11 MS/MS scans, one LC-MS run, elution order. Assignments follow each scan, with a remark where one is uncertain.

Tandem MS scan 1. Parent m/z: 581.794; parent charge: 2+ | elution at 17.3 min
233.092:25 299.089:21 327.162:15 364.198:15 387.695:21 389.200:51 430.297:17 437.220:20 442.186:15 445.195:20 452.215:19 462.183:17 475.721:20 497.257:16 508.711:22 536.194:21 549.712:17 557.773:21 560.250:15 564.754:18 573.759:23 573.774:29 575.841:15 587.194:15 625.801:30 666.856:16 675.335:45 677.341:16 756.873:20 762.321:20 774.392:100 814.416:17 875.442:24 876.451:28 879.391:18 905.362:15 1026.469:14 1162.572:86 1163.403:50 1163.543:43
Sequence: SSITPTLGGDSK
Probability: 0.75
Observed mass: 1161.573 Da
Fragment annotation:
  677.341 y7
  774.392 y8 +P
  875.442 y9 +T
  389.200 b4
  814.416 b9
  445.195 y5-H2O

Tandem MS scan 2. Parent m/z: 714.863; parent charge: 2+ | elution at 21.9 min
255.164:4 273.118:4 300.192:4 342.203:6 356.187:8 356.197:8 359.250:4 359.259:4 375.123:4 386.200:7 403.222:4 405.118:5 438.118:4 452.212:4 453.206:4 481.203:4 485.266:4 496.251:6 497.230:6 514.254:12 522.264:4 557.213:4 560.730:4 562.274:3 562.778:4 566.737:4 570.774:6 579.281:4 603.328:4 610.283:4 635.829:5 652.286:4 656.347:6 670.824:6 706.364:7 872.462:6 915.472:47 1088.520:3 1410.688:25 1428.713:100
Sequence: GTLNQPSQDELVK
Probability: 0.85
Intensity explained: 63% | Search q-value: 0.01 | Observed mass: 1427.711 Da
Fragment annotation:
  359.259 y3 +LVK
  603.328 y5 +DE
  915.472 y8 +PSQ
  522.264 y9++ +Q
  579.281 y10++ +N
  635.829 y11++ +L
  386.200 b4
  514.254 b5 +Q
  570.774 y10-NH3++
  496.251 b5-H2O
  497.230 b5-NH3
  706.364 p-NH3++
  1428.713 p
  356.187 int. LNQ
  557.213 int. PSQDE

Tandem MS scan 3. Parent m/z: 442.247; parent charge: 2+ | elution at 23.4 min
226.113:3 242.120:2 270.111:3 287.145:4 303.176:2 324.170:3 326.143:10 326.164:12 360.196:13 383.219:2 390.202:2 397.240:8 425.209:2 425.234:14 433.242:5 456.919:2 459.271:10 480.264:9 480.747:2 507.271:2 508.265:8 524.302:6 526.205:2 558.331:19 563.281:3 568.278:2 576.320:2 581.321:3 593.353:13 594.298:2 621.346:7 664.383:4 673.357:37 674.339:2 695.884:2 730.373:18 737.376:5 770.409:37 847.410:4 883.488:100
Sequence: no reliable match
Observed mass: 882.479 Da

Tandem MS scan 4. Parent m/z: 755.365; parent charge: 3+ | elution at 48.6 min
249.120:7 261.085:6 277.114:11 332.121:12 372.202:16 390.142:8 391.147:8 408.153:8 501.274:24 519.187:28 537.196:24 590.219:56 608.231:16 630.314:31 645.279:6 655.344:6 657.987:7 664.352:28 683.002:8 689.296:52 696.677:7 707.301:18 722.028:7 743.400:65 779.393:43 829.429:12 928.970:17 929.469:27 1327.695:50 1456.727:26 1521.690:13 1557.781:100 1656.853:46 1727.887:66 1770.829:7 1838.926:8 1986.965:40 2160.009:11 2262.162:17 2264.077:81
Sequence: unidentified
Observed mass: 2263.073 Da

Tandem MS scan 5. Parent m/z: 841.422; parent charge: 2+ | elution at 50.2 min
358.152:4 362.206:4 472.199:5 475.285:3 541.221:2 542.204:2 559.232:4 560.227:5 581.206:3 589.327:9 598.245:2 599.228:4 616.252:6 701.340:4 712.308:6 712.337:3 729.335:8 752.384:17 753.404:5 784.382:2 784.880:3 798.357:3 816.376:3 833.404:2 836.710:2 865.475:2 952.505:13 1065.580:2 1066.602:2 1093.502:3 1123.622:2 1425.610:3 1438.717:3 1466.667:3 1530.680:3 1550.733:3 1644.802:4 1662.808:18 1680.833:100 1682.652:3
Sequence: unidentified
Observed mass: 1680.829 Da
Part of the spectrum fits: IEDNSGLSIYNLGTGK [z=2] - y4 362.206, y5 475.285, b5 559.232, y6 589.327, b8 816.376, y8 865.475, y9 952.505, y14 1438.717

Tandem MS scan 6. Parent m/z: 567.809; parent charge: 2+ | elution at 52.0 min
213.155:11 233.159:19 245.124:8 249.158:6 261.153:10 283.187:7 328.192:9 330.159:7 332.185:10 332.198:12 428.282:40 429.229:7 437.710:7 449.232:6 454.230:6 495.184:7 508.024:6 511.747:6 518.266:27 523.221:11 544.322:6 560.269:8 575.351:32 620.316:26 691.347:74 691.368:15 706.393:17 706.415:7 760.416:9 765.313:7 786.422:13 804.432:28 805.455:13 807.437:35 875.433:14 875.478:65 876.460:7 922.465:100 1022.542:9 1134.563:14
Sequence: VIDTMFPIAK
Probability: 0.95
Intensity explained: 37% | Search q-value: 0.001 | Observed mass: 1133.603 Da
Fragment annotation:
  428.282 y4
  575.351 y5 +F
  706.393 y6 +M
  807.437 y7 +T
  922.465 y8 +D
  213.155 b2 +VI
  328.192 b3 +D
  429.229 b4 +T
  560.269 b5 +M
  495.184 int. DTMF

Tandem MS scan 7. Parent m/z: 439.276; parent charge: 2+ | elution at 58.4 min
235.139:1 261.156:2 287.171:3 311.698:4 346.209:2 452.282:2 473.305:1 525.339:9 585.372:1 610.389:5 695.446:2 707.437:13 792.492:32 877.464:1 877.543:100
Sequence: unknown
Observed mass: 876.537 Da

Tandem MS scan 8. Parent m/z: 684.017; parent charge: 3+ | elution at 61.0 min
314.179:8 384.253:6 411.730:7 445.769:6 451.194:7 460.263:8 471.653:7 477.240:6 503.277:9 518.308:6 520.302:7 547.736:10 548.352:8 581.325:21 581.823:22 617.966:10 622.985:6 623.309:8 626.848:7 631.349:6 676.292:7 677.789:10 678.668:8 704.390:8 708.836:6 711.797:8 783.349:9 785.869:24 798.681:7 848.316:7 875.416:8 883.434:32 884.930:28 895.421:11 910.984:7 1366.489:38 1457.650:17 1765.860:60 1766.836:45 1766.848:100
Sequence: no peptide assigned
Observed mass: 2049.029 Da

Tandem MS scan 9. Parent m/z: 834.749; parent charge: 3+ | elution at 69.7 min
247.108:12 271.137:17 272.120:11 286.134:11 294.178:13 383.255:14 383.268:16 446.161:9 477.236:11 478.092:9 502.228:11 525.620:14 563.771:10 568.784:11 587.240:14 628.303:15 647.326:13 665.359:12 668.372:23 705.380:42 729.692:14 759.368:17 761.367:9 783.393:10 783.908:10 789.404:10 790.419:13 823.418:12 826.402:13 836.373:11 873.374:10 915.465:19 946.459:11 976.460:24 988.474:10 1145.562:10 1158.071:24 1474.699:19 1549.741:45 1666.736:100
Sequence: unidentified
Observed mass: 2501.225 Da

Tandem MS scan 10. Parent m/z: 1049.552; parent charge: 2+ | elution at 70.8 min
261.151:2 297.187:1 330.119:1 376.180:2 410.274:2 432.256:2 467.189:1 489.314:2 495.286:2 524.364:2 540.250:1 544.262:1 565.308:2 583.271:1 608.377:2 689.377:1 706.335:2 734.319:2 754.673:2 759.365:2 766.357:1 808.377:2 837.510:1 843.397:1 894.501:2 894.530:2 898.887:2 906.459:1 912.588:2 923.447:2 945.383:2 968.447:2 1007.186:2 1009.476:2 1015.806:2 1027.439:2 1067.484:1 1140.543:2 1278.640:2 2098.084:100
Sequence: PGGLLLGDVAPNFEANTTVGR
Probability: 0.55
Observed mass: 2097.089 Da
Fragment annotation:
  432.256 y4
  608.377 b7
  2098.084 p

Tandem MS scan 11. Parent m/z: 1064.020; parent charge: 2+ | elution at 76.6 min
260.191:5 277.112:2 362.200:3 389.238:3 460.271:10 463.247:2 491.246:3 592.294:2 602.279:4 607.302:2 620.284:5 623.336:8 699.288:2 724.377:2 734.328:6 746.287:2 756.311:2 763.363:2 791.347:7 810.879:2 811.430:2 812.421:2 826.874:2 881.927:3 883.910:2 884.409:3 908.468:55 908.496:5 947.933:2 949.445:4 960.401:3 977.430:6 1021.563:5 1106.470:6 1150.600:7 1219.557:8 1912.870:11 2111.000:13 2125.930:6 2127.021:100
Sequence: no confident match
Observed mass: 2126.025 Da

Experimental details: Protease: trypsin.